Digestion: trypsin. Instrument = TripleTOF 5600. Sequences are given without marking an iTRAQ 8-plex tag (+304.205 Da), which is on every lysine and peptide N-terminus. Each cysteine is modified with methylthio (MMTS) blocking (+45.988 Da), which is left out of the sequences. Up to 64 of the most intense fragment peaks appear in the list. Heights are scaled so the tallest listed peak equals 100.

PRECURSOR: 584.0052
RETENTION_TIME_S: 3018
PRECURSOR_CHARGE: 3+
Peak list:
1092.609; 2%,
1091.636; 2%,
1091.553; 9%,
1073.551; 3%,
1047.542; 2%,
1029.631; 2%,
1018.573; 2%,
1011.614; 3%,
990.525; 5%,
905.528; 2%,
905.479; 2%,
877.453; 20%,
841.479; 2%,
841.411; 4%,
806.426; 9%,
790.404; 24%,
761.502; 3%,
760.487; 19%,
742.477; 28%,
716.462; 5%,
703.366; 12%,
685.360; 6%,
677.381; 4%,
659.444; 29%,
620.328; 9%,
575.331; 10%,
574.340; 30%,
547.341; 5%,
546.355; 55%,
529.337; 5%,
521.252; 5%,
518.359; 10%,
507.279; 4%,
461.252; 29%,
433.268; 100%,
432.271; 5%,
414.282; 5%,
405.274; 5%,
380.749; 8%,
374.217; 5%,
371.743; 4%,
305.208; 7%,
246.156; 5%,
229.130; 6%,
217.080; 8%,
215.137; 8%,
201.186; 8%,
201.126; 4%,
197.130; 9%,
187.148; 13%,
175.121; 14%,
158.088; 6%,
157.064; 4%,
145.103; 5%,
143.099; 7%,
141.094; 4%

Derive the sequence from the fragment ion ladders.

The precursor is at m/z 584.0052, its charge is 3+, and its neutral mass is 1748.994 Da.

y series, read from the C-terminus, beginning at water plus a proton (19.018):
y1 175.121: +156.103 = R
y2 246.156: +71.035 = A
y3 374.217: +128.061 = Q
y4 461.252: +87.035 = S
y5 574.340: +113.088 = L/I
y6 703.366: +129.026 = E
y7 790.404: +87.038 = S
y8 877.453: +87.049 = S
y9 990.525: +113.072 = L/I
y10 1091.553: +101.028 = T
Last y ion to whole peptide (MH+): 658.45 = a gap, not read here

b ladder from the N-terminus, baseline proton = 1.007:
b1 433.268: +432.261 = Q with the terminal +304.21
b2 546.355: +113.087 = L/I
b3 659.444: +113.089 = L/I
b4 760.487: +101.043 = T

The peptide assignment is QLLTLSSELSQAR, for which the calculated mass is 1748.994 Da. These steps cannot tell L from I.

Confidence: 99%
Fragment assignments: 433.27 [b1], 546.36 [b2], 574.34 [y5], 659.44 [b3], 461.25 [y4], 742.48 [b4-H2O], 790.40 [y7], 877.45 [y8], 760.49 [b4], 175.12 [y1], 703.37 [y6], 518.36 [a2], 1091.55 [y10], 217.08 [int. SE], 229.13 [y2-NH3], 685.36 [y6-H2O], 246.16 [y2], 405.27 [a1], 990.53 [y9], 374.22 [y3], 529.34 [b2-NH3], 201.13 [int. LS], 1073.55 [y10-H2O], 1029.63 [b7-H2O]